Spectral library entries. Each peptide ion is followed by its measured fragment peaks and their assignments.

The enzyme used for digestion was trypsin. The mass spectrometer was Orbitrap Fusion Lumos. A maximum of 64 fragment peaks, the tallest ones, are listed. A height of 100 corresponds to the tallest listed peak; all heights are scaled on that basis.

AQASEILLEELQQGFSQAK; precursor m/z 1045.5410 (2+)
102.215   14
123.985   20
168.265   21
176.127   20
183.017   20
183.076   38 "b2-NH3"
183.233   19
194.609   18
200.103   88 "b2"
218.150   37 "y2"
255.426   22
270.108   37 "ASE-H2O internal"
271.140   33 "b3"
288.118   25 "ASE internal"
327.279   23
330.163   30 "SEI internal"
398.166   28
401.204   48 "ASEI internal"
433.242   55 "y4"
637.327   100 "y6"
748.360   39 "y7-NH3"
765.391   36 "y7"
876.427   56 "y8-NH3"
893.444   26 "y8"
1135.574   41 "y10"
1377.699   52 "y12"
1490.792   51 "y13"
1491.774   40
1971.240   35
Certainty: high

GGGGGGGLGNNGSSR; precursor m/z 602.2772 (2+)
109.644   6
120.285   7
124.374   8
229.094   12 "b4"
241.094   11
373.171   11
382.145   18 "b7-H2O"
390.197   16
406.206   14 "y4"
520.248   12 "y5"
634.287   17 "y6"
691.312   100 "y7"
804.399   13 "y8"
861.422   24 "y9"
918.438   15 "y10"
Certainty: high

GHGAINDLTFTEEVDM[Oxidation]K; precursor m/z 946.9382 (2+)
101.496   4
108.676   4
110.071   14 "H immonium"
120.080   6 "F immonium"
122.071   9
129.102   15 "y1-H2O"
130.087   5 "y1-NH3"
147.112   11 "y1"
148.735   5
150.065   9
167.092   32 "a2"
178.061   33
193.677   5
195.087   100 "b2"
212.139   7
228.890   5
230.081   6
230.149   32 "y2-CH4SO"
234.098   6 "b3-H2O"
246.369   5
252.108   61 "b3"
260.114   8
276.135   6 "y2-H2O"
288.110   13
294.147   69 "y2"
323.145   62 "b4"
327.165   6
343.159   8 "IND internal"
345.177   23 "y3-CH4SO"
360.144   12
391.163   9 "y3-H2O"
401.193   10
408.238   16 "a5"
409.173   29 "y3"
436.230   26 "b5"
444.244   8 "y4-CH4SO"
455.178   8
508.248   15 "y4"
573.283   15 "y5-CH4SO"
630.265   15
637.289   11 "y5"
665.303   16 "b7"
702.323   9
743.348   12
778.383   15 "b8"
803.373   21 "y7-CH4SO"
826.379   8
879.422   11 "b9"
897.418   13
933.435   8
950.447   24 "y8-CH4SO"
955.386   7
1014.444   7 "y8"
1019.457   8
1051.488   16 "y9-CH4SO"
1115.494   13 "y9"
1164.564   12
1256.597   10 "b12"
1385.632   12 "b13"
1393.628   9
1506.738   9 "y13-CH4SO"
Certainty: high

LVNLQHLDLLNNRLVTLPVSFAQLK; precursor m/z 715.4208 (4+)
101.071   5 "Q immonium"
110.071   5 "H immonium"
120.080   9 "F immonium"
129.102   8 "y1-H2O"
130.086   4 "y1-NH3"
147.112   7 "y1"
169.133   21 "PV-CO internal"
178.190   10
183.149   9
185.165   31 "a2"
197.128   10 "PV internal"
200.103   5 "AQ internal"
200.140   7 "NL-CO internal"
203.120   6
213.159   13 "b2"
228.134   5 "NL internal"
235.108   5 "SF internal"
260.197   8 "y2"
284.160   4 "PVS internal"
327.204   17 "b3"
371.229   5 "y3-NH3"
434.202   5 "SFAQ internal"
439.217   7
459.292   14 "y4"
606.355   14 "y5"
630.327   5 "PVSFAQ internal"
688.369   4 "b6-NH3"
693.392   72 "y6"
705.418   5
706.403   4
764.442   7 "y20+++"
792.460   21 "y7"
801.454   6 "b7-NH3"
814.970   8
818.483   6 "b7"
822.968   7
828.980   6 "b14++"
829.476   8 "b14++ iso1"
829.995   4
878.515   15 "b15++"
889.512   100 "y8"
907.028   10 "y16++"
916.202   4
921.516   4
930.531   5
933.507   5 "b8"
957.432   4
971.574   4
972.096   7
1022.587   4
1134.634   4
1219.564   10
1543.863   14 "b13"
1626.908   17
1758.002   24
1839.055   89 "b16-H2O"
1857.068   70 "b16"
1926.134   10 "y17"
1952.130   26 "b17-H2O"
1970.151   50 "b17"
2041.160   15 "y18"
2154.266   18 "y19"
2291.324   12 "y20"
2646.509   33 "y23"
Certainty: high